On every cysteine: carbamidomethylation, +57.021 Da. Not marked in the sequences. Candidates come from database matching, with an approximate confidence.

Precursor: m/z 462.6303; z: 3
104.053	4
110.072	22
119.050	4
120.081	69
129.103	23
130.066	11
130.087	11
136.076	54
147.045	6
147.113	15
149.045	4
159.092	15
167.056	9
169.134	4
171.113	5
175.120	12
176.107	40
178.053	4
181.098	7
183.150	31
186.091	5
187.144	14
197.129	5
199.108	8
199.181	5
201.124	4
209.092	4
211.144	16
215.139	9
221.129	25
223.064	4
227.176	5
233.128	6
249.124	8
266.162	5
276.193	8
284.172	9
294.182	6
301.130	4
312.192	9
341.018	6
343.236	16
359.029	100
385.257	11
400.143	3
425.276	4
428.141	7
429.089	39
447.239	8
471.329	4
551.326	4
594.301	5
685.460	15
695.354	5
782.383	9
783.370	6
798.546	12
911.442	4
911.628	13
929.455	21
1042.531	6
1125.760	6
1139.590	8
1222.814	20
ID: YPTLLLTLKPVK 0.99
PTMs: none
Formula: C68H116N14O16
Monoisotopic mass: 1384.8694 Da
Precursor error: -0.2 ppm
Explained intensity: 25%
Bonds covered: 8 of 11
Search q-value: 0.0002
Organism: Trypanosoma brucei
Peak annotations:
m/z 136.076: immonium Y
m/z 129.103: y1-H2O
m/z 1222.814: y11
m/z 343.236: y3
m/z 147.113: y1
m/z 685.460: y6
m/z 911.628: y8
m/z 798.546: y7
m/z 130.087: y1-NH3
m/z 312.192: int. PTL
m/z 233.128: a2
m/z 1125.760: y10
m/z 294.182: int. PTL-H2O
m/z 471.329: y4
m/z 425.276: int. PTLL

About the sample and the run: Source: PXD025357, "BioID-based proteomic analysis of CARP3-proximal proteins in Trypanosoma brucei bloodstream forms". Species of origin: Trypanosoma brucei. Peptides were produced with trypsin as the protease. Data were collected on Q Exactive. The software merged each recognised isotope cluster into one peak at charge 1.